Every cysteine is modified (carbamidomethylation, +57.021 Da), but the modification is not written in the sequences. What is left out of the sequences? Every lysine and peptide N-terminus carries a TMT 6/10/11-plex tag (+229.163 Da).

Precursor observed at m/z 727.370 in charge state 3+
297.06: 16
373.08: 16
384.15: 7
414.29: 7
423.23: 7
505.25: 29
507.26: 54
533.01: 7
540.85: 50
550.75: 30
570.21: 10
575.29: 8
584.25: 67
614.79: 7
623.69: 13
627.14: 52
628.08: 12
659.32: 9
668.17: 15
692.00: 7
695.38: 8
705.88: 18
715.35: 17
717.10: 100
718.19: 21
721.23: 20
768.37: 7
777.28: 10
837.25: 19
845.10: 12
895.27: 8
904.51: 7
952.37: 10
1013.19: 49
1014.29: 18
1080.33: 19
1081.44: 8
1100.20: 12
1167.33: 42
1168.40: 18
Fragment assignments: 373.08 -> y3 | 423.23 -> y7++ | 505.25 -> b9++ | 507.26 -> y9++ | 533.01 -> y4 | 540.85 -> b10++ | 550.75 -> y10++ | 575.29 -> b11-H2O++ | 584.25 -> b11++ | 614.79 -> y12++ | 623.69 -> b12-H2O++ | 627.14 -> b5 | 628.08 -> b5 M+1 | 659.32 -> b13-H2O++ | 668.17 -> b13++ | 717.10 -> y6 | 718.19 -> y6 M+1 | 721.23 -> precursor-H2O+++ | 768.37 -> y15-H2O++ | 777.28 -> y15++ | 837.25 -> b7 | 845.10 -> y7 | 895.27 -> b17-H2O++ | 904.51 -> b17++ | 952.37 -> b8 | 1013.19 -> y9 | 1014.29 -> y9 M+1 | 1080.33 -> b10 | 1081.44 -> b10 M+1 | 1100.20 -> y10 | 1167.33 -> b11 | 1168.40 -> b11 M+1
Proposed peptide: ASPAAPLDGASPAQPSCPTR
Posterior probability: 90%
Calculated mass: 2179.0895 Da; Observed mass: 2179.088 Da; Order not shown by the fragments: A1-A5, P6-L7, P12-A13, P15-S16, P18-R20

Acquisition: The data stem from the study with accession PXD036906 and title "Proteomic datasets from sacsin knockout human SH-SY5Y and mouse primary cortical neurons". Source organism: Mus musculus. The digestion used trypsin. Peptide fragmentation: CID. Fragments were measured at unit resolution, so match them within 0.5 m/z.